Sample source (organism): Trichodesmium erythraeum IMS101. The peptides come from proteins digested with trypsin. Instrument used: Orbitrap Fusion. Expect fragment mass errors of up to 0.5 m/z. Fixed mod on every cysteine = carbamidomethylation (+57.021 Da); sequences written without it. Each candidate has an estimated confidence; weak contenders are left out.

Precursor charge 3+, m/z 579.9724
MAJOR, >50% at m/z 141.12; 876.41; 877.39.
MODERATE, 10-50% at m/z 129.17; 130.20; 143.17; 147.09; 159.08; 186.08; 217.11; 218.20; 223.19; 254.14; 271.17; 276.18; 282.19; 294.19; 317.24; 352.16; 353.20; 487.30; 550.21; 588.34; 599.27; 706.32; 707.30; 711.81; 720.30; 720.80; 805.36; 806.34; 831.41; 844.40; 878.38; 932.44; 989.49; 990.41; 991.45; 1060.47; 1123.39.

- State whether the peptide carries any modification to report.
  Modifications to report: none.

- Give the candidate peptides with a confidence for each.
  GAGLGANHQTGWTGLVAK
Confidence: secure, 99%

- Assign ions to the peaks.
  b2 or y1-H2O (129.17); y1 (147.09); Imm-W (159.08); b3 (186.08); y2 (218.20); a4 or b7++ (271.17); y3 (317.24); y5 (487.30); y6 (588.34); y11++ (599.27); y14++ (720.30); y16++ (805.36); y8 (831.41); y9 (932.44); y10 (1060.47)